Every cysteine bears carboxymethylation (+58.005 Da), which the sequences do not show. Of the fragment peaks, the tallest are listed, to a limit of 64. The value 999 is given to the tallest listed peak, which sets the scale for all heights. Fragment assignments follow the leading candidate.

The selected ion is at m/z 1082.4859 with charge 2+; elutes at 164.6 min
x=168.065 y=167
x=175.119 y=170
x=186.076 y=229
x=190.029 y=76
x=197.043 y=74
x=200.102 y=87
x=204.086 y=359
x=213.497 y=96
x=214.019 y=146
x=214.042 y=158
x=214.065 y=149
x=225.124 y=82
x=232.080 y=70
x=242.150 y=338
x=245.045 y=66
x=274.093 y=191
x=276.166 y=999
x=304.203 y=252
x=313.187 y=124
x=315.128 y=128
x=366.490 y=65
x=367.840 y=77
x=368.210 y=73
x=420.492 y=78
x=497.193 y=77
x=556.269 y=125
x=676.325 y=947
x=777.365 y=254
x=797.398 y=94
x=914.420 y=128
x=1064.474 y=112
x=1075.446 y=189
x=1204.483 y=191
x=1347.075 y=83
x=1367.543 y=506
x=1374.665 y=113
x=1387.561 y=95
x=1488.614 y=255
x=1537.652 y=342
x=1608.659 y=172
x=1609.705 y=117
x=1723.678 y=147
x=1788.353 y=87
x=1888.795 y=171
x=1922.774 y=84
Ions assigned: y1 175.12 | y2 276.17 | y6 676.33 | y7 777.37 | y8 914.42 | y9 1075.45 | y10 1204.48 | y11 1367.54 | y13 1537.65 | b2 242.15 | b3 313.19 | b5 556.27 | b13 1488.61 | b17 1888.80 | b2-NH3 225.12 | internal QA 200.10 | internal AQD 315.13
Best match: LQAQDAGIYECHTPSTDTR
Chance of being right: 99%
Formula: C89H138N26O35S | Error: +1.6 ppm | Matched intensity: 59% | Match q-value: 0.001 | Measured neutral mass: 2162.957 Da

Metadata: Species in the dataset: Callithrix jacchus and Mus musculus. The study tracks how the protein composition of the postsynaptic density changes during brain development in mice (2 to 12 weeks) and common marmosets (0 to 24 months) using label-free proteomics of purified postsynaptic density fractions. This dataset holds a single marmoset brain run, so it supports no within-dataset comparison. Experimental condition: health: normal; time: adult; extract: postsynaptic density fraction. The proteins had been digested by trypsin. Instrument: Q Exactive HF-X; fragmentation: HCD.